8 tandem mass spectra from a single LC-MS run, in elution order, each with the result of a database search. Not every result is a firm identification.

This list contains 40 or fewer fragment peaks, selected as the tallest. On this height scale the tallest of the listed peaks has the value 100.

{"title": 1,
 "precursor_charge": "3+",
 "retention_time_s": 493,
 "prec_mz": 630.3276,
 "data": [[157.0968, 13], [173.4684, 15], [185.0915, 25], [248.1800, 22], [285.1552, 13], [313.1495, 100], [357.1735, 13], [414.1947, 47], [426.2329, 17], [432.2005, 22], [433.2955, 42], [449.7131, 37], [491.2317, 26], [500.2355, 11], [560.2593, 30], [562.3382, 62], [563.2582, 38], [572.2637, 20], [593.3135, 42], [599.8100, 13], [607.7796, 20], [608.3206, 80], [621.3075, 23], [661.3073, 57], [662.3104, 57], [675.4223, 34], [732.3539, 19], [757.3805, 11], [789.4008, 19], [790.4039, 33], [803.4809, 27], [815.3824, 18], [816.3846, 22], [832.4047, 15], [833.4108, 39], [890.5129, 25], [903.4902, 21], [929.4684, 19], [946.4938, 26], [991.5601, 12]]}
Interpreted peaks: 357.1735 -> b4^2, 414.1947 -> b5^2, 433.2955 -> y2, 449.7131 -> b6^2, 491.2317 -> b7-18^2, 500.2355 -> b7^2, 562.3382 -> y3, 563.2582 -> b9-18^2, 572.2637 -> b9^2, 607.7796 -> b10^2, 675.4223 -> y4, 803.4809 -> y6, 890.5129 -> y7, 991.5601 -> y8
Top hit: (tmt)-SSH(cam)DNATSGAIEGK(tmt)
How sure: 60%
Runners-up: (tmt)-SSHD(cam)NATSGAIEGK(tmt) (10%); anything else (30%)
Same sequence; the site is what is uncertain.

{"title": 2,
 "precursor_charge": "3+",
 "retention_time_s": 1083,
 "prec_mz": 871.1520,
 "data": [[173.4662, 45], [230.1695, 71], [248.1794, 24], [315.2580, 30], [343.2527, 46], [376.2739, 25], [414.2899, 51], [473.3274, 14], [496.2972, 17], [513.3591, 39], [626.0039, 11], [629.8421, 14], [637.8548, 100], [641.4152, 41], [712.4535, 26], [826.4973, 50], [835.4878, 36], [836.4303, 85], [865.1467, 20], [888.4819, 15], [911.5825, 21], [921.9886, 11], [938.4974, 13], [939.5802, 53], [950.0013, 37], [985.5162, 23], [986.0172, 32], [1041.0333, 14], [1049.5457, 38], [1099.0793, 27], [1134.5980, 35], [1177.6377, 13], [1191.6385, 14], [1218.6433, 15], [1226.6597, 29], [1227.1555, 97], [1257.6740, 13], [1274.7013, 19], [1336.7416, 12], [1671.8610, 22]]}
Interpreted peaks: 230.1695 -> whole tag, 315.2580 -> a1, 343.2527 -> b1, 376.2739 -> y1, 414.2899 -> b2, 496.2972 -> y6^2, 513.3591 -> b3, 637.8548 -> y9^2, 641.4152 -> b4, 712.4535 -> b5, 826.4973 -> b7, 835.4878 -> y5, 836.4303 -> y13^2, 865.1467 -> parent-17^3, 888.4819 -> b16^2, 911.5825 -> a8, 939.5802 -> b8, 950.0013 -> y16^2, 985.5162 -> y17^2, 986.0172 -> y17^2 M+1, 1041.0333 -> y18-17^2, 1049.5457 -> y18^2, 1099.0793 -> y19^2, 1134.5980 -> y20^2, 1257.6740 -> y9-17, 1274.7013 -> y9, 1336.7416 -> b12, 1671.8610 -> y13
Top hit: (tmt)-IAVQAGGIPNGEPGERPQYAK(tmt) with an M+1 precursor
How sure: 99%
Molecular formula: C110[13C]8H190N30[15N]2O34 | Stretches of unproven order: P9-E12, P13-E15, P17-A20

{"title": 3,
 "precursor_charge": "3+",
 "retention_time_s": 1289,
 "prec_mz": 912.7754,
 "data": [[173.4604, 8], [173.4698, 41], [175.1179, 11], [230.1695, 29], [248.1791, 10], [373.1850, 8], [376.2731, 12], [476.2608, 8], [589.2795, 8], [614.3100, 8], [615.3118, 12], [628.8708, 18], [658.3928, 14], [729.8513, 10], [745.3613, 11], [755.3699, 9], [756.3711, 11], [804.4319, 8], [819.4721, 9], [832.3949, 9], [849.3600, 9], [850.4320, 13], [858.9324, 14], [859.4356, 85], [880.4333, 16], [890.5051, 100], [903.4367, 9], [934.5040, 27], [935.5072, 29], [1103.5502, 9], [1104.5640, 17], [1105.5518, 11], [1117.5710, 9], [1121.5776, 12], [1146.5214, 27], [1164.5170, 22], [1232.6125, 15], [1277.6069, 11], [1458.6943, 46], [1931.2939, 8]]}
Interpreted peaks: 175.1179 -> y1, 230.1695 -> whole tag, 476.2608 -> y4, 729.8513 -> y13^2, 745.3613 -> b5, 804.4319 -> y7, 832.3949 -> b6, 1117.5710 -> y10, 1146.5214 -> b10-18, 1164.5170 -> b10, 1232.6125 -> y11, 1277.6069 -> b11, 1458.6943 -> y13
Top hit: (tmt)-SENQGSSSASIPEDGQQTVQGMLR with an M+1 precursor
How sure: 90%
Molecular formula: C107[13C]4H184N33[15N]O44S | Stretches of unproven order: S1-G5, S7-S10, P12-E13, G15-Q17, T18-Q20, G21-L23

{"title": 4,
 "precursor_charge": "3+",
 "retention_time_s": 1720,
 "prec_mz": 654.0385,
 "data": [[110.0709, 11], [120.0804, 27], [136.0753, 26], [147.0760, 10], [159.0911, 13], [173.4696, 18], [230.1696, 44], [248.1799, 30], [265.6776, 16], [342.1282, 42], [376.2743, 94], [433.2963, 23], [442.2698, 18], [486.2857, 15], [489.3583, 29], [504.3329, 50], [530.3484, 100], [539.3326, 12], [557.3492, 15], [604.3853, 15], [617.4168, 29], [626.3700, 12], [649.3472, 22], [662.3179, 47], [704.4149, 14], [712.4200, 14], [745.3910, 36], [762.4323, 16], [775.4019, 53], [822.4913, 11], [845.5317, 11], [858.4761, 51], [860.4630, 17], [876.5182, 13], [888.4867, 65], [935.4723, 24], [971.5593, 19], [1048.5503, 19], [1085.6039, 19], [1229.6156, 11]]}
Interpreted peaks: 230.1696 -> whole tag, 342.1282 -> int PED, 376.2743 -> y1, 504.3329 -> y2, 617.4168 -> y3, 662.3179 -> b4, 775.4019 -> b5, 845.5317 -> y5, 888.4867 -> b6, 1229.6156 -> b9
Top hit: (tmt)-SETDLLPEDIIQK(tmt) with an M+1 precursor
How sure: 99%
Molecular formula: C81[13C]8H149N17[15N]2O29 | Stretches of unproven order: S1-D4, P7-E8

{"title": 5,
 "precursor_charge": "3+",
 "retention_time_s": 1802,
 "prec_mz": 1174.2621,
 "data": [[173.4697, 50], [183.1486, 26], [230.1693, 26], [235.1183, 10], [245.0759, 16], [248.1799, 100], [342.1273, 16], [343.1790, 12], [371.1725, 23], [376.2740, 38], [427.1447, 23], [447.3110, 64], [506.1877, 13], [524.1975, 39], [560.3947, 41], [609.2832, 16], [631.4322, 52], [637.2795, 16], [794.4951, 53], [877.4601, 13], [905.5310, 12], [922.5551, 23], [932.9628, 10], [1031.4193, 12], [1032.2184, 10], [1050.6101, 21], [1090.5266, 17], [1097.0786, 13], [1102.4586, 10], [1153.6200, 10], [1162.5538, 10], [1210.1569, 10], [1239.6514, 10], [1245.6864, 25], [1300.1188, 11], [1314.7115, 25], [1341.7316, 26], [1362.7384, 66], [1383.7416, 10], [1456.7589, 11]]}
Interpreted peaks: 230.1693 -> whole tag, 235.1183 -> int PH, 245.0759 -> int DE, 342.1273 -> int DEP, 371.1725 -> int PLC(cam), 376.2740 -> y1, 447.3110 -> y2, 560.3947 -> y3, 631.4322 -> y4, 794.4951 -> y5, 905.5310 -> y6-17, 922.5551 -> y6, 932.9628 -> b15^2, 1050.6101 -> y7, 1090.5266 -> b18^2, 1162.5538 -> b20^2, 1239.6514 -> y21-17^2, 1300.1188 -> b22^2, 1341.7316 -> y10, 1456.7589 -> y11
Top hit: (tmt)-Q(-nh3)ADEPLC(cam)PHALLSGYTVDGSFQQYAIAK(tmt)
How sure: 25%
Runners-up: anything else (75%)

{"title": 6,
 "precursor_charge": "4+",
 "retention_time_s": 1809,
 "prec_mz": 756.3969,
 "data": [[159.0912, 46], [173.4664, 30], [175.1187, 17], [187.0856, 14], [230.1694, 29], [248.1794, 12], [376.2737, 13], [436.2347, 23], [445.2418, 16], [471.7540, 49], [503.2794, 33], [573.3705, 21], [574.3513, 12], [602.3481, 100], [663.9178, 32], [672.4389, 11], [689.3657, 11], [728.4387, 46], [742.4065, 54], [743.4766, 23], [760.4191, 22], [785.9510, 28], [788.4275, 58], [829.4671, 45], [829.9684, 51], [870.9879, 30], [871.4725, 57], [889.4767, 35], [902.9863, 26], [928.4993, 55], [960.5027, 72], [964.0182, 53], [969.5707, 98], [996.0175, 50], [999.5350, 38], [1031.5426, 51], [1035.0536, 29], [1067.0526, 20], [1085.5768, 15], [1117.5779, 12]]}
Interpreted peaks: 159.0912 -> imm W, 175.1187 -> y1, 230.1694 -> whole tag, 503.2794 -> b2, 573.3705 -> y5, 574.3513 -> a3, 602.3481 -> b3, 663.9178 -> y10^2, 672.4389 -> y6, 689.3657 -> int SDEK(tmt), 728.4387 -> y11^2, 743.4766 -> y7, 785.9510 -> y12^2, 788.4275 -> b4, 829.4671 -> y13^2, 829.9684 -> y13^2 M+1, 870.9879 -> y14-64^2, 871.4725 -> b5-18, 889.4767 -> b5, 902.9863 -> y14^2, 964.0182 -> y16-64^2, 969.5707 -> y9, 996.0175 -> y16^2, 1031.5426 -> b7, 1035.0536 -> y18-64^2, 1067.0526 -> y18^2, 1085.5768 -> y19-64^2, 1117.5779 -> y19^2
Top hit: (tmt)-SWVWTAAADM(ox)SDEK(tmt)PEAVTLAIR with an M+1 precursor
How sure: 99%
Molecular formula: C129[13C]8H215N31[15N]2O41S | Stretches of unproven order: S1-W2, A8-D9, P15-E16, T19-I22

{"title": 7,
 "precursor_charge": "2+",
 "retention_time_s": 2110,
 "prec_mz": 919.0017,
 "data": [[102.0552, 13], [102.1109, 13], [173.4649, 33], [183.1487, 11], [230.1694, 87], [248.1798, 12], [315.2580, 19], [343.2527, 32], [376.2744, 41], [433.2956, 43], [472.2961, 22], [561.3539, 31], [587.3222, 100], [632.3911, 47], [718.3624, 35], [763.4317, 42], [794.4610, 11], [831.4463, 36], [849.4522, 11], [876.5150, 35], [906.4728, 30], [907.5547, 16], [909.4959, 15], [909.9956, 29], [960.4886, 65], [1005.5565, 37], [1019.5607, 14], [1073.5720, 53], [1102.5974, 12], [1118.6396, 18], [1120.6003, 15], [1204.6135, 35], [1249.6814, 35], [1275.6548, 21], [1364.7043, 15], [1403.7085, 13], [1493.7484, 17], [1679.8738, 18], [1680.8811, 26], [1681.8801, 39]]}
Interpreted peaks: 102.0552 -> imm E, 230.1694 -> whole tag, 315.2580 -> a1, 343.2527 -> b1, 376.2744 -> y1, 433.2956 -> y2, 472.2961 -> b2, 561.3539 -> y3, 587.3222 -> b3, 632.3911 -> y4, 718.3624 -> b4, 763.4317 -> y5, 831.4463 -> b5, 876.5150 -> y6, 909.4959 -> parent-18^2, 909.9956 -> parent-17^2, 960.4886 -> b6, 1005.5565 -> y7, 1073.5720 -> b7, 1118.6396 -> y8, 1204.6135 -> b8, 1249.6814 -> y9, 1275.6548 -> b9, 1364.7043 -> y10, 1403.7085 -> b10, 1493.7484 -> y11
Top hit: (tmt)-LEDMLELMAQGK(tmt) with an M+1 precursor
How sure: 99%
Molecular formula: C74[13C]8H140N16[15N]2O24S2 | Stretches of unproven order: none

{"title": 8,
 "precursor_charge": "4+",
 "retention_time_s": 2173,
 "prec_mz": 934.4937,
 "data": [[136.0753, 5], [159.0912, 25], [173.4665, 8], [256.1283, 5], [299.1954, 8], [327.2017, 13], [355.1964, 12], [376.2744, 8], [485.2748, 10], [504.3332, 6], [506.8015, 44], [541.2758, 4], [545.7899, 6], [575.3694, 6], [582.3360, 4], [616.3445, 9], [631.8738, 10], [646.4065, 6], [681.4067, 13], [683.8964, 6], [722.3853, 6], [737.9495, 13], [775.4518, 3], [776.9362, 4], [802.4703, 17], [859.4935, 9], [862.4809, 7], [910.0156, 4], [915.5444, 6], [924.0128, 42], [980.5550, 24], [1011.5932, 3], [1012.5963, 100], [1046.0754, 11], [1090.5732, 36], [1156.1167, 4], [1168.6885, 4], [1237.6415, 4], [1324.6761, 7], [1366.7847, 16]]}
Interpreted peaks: 136.0753 -> imm Y, 376.2744 -> y1, 504.3332 -> y2, 545.7899 -> y8^2, 575.3694 -> y3, 582.3360 -> b9^2, 631.8738 -> b10^2, 646.4065 -> y4, 681.4067 -> b11^2, 737.9495 -> b12^2, 775.4518 -> y5, 802.4703 -> b13^2, 859.4935 -> b14^2, 862.4809 -> y6, 924.0128 -> b15^2, 980.5550 -> b16^2, 1046.0754 -> b17^2, 1090.5732 -> y8, 1156.1167 -> b19^2, 1237.6415 -> y9, 1324.6761 -> y10
Top hit: (tmt)-AAIRDPNPVVVLENELMYGVSFPMSEAAQK(tmt) with an M+1 precursor
How sure: 99%
Molecular formula: C161[13C]8H271N39[15N]2O49S2 | Stretches of unproven order: A1-V9, Y18-G19, P23-M24

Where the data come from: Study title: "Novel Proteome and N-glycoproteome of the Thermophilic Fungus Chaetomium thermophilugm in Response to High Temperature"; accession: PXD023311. The sample was sourced from Thermochaetoides thermophila. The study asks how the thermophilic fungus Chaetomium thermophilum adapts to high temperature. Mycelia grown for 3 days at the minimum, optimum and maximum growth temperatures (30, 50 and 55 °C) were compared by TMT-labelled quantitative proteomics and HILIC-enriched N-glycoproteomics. Experimental condition: strain: CGMCC 3.17990; material: mycelium; medium: CCM medium; time: 3 days growth; temperature: 30, 50 and 55 °C mixed in one TMT set; fraction: 8. Digestion: trypsin. Fragmentation: HCD; instrument: Q Exactive Plus.